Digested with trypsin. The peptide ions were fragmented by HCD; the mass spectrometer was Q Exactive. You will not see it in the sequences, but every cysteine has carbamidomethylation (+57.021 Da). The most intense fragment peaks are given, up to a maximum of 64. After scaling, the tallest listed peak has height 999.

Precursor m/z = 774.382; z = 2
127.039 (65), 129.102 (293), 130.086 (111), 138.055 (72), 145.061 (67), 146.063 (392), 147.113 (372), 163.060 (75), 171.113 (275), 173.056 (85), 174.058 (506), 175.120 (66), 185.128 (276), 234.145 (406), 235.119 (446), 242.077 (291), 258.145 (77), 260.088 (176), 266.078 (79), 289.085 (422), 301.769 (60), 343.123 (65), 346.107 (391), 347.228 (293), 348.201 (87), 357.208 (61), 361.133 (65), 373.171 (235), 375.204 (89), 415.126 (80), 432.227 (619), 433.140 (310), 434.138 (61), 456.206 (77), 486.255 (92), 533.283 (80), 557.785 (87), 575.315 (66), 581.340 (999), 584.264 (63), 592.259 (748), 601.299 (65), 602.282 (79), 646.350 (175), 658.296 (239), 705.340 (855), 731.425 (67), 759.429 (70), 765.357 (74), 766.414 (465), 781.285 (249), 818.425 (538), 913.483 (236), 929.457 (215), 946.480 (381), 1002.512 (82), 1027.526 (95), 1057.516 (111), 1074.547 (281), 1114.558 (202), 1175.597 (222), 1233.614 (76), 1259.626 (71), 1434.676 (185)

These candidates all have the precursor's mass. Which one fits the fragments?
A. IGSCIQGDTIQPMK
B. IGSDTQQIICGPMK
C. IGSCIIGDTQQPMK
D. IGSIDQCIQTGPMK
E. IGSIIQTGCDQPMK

B: IGSDTQQIICGPMK.

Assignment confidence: almost certain, 99%
Peaks accounted for: 129.102: y1-H2O+; 130.086: y1-NH3+; 147.113: y1+; 171.113: b2+; 242.077: GSD-H2O internal; 258.145: b3+; 260.088: GSD internal; 361.133: GSDT internal; 373.171: b4+; 375.204: y3+; 432.227: y4+; 456.206: b5-H2O+; 584.264: b6-H2O+; 592.259: y5+; 602.282: b6+; 705.340: y6+; 818.425: y7+; 929.457: y8-NH3+; 946.480: y8+; 1057.516: y9-NH3+; 1074.547: y9+; 1175.597: y10+; 1434.676: y13+